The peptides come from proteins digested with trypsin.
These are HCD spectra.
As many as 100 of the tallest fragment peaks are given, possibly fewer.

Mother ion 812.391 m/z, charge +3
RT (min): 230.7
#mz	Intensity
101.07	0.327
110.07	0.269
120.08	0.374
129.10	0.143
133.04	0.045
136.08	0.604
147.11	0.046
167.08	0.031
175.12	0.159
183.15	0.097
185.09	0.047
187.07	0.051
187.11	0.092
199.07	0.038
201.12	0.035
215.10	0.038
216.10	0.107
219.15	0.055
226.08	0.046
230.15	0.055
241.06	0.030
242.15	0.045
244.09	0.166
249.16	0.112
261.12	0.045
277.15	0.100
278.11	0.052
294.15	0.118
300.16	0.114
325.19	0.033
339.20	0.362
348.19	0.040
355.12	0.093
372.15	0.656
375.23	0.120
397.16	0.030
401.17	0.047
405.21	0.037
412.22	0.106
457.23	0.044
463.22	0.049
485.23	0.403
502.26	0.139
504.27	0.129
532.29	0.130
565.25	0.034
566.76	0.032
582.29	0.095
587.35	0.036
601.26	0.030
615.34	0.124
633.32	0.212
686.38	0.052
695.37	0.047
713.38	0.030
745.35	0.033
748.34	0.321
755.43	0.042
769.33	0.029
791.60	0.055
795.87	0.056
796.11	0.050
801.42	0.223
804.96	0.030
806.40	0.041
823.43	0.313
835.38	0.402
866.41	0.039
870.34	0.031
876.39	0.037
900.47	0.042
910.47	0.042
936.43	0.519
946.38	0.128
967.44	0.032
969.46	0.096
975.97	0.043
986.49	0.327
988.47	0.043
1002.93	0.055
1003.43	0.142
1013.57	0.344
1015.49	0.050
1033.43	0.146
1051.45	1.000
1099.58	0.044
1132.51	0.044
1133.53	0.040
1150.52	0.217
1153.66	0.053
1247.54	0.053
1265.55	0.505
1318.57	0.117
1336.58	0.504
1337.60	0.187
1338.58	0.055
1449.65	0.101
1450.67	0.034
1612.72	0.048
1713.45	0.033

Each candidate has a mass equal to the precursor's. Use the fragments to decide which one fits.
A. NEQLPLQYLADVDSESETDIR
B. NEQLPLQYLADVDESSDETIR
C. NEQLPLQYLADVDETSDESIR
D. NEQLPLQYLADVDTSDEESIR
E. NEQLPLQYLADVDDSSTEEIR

Answer: D, NEQLPLQYLADVDTSDEESIR. Matched b and y ions stand at 19 for A, 18 for B, 19 for C, 22 for D and 17 for E.

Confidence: 0.99
Interpreted peaks: y1 (175.12) | y3 (375.23) | y4 (504.27) | y5 (633.32) | y6 (748.34) | y7 (835.38) | y8 (936.43) | y9 (1051.45) | y10 (1150.52) | y11 (1265.55) | y12 (1336.58) | y13 (1449.65) | y14 (1612.72) | y17++ (975.97) | b2 (244.09) | b3 (372.15) | b4 (485.23) | b5 (582.29) | b6 (695.37) | b7 (823.43) | b8 (986.49) | b9 (1099.58) | y9-H2O (1033.43) | y10-H2O (1132.51) | y10-H2O++ (566.76) | y11-H2O (1247.54) | y12-H2O (1318.57) | y17-NH3++ (967.44) | b2-H2O (226.08) | b3-NH3 (355.12) | b8-NH3 (969.46) | a2 (216.10) | prec-H2O+++ (806.40) | AD internal (187.07) | DV-CO internal (187.11) | SI internal (201.12) | DV internal (215.10) | QL internal (242.15) | YL-CO internal (249.16) | YL internal (277.15) | LAD internal (300.16) | QLP internal (339.20) | YLA internal (348.19) | ADVD internal (401.17) | LQY internal (405.21) | PLQY internal (502.26) | PLQYLA internal (686.38) | Q immonium (101.07) | Y immonium (136.08)